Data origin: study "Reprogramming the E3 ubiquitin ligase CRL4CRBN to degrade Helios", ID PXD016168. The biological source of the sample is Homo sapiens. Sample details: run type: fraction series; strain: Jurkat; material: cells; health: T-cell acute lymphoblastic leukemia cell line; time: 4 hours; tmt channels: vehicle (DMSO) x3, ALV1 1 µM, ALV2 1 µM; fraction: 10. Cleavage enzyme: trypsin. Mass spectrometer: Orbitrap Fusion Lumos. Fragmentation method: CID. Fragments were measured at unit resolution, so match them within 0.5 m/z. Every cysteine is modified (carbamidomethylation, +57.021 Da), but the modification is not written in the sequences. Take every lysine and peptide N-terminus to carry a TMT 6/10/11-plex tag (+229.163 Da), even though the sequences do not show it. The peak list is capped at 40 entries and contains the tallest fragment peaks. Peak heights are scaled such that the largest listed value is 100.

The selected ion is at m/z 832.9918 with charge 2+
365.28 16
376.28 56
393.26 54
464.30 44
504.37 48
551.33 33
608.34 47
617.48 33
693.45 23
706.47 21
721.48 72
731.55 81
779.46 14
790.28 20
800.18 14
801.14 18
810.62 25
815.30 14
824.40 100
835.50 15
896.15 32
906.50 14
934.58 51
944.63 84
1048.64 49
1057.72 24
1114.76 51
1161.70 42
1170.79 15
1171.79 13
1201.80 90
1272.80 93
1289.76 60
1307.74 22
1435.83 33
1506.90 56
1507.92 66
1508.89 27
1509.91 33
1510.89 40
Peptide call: YASGINVNLQK (confidence 0.99)
Mass error: +1.6 ppm
Matched intensity: 72%
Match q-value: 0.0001
Precursor neutral mass: 1663.969 Da
Ion assignments: 376.28 y1 +K; 504.37 y2 +Q; 617.48 y3 +L; 731.55 y4 +N; 944.63 y6 +NV; 1057.72 y7 +I; 1114.76 y8 +G; 1201.80 y9 +S; 1272.80 y10 +A; 393.26 b1 +Y; 464.30 b2 +A; 551.33 b3 +S; 608.34 b4 +G; 721.48 b5 +I; 835.50 b6 +N; 934.58 b7 +V; 1048.64 b8 +N; 1161.70 b9 +L; 1289.76 b10 +Q; 365.28 a1; 693.45 a5; 906.50 a7; 824.40 parent-H2O²⁺